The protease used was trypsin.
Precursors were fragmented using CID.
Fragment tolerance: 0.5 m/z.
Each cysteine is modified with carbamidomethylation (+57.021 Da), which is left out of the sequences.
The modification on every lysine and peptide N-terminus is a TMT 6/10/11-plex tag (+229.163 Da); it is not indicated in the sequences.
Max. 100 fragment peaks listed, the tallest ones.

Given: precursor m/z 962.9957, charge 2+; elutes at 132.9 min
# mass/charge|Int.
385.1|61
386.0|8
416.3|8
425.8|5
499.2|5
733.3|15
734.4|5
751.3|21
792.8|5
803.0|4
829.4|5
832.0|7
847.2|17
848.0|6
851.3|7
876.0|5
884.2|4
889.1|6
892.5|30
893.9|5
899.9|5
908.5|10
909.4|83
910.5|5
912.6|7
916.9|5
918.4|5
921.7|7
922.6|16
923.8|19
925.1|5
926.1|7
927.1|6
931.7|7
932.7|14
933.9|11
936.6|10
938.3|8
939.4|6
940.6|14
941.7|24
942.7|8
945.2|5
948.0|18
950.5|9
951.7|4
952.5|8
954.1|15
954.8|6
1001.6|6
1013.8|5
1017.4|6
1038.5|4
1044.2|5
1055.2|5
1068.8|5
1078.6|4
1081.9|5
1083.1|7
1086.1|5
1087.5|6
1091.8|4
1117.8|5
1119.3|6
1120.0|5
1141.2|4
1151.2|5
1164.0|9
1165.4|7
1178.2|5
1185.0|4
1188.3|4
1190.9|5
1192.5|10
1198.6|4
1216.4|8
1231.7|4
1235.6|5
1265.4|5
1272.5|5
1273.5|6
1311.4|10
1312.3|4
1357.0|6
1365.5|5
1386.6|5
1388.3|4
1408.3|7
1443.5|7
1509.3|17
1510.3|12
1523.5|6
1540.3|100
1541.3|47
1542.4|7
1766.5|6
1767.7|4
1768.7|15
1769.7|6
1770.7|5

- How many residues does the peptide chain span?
  15 amino acid residues.

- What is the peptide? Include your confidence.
  WTSENIGFFGGDPLR
Match probability: 0.95

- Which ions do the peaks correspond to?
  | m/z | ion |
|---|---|
| 385.1 | y3 |
| 386.0 | y3 isotope |
| 416.3 | b1 |
| 499.2 | b2-H2O |
| 733.3 | b4 |
| 734.4 | b4 isotope |
| 847.2 | b5 |
| 848.0 | b5 isotope |
| 908.5 | y8 |
| 954.1 | precursor-H2O++ |
| 1017.4 | b7 |
| 1192.5 | y11 |
| 1311.4 | b9 |
| 1312.3 | b9 isotope |
| 1509.3 | y14 |
| 1510.3 | y14 isotope |
| 1523.5 | b12-NH3 |
| 1540.3 | b12 |
| 1541.3 | b12 isotope |

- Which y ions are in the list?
  y3, y8, y11 and y14.

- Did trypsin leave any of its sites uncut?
  None present.

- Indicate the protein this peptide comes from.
  Neuroligin-1 (NLGN1, Q8N2Q7, Homo sapiens), residues 280 to 294 (not unique: other genes encoding it, 1).

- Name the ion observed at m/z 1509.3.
  The signal at m/z 1509.3 is annotated y14: the last 14 residues (TSENIGFFGGDPLR), charge 1+.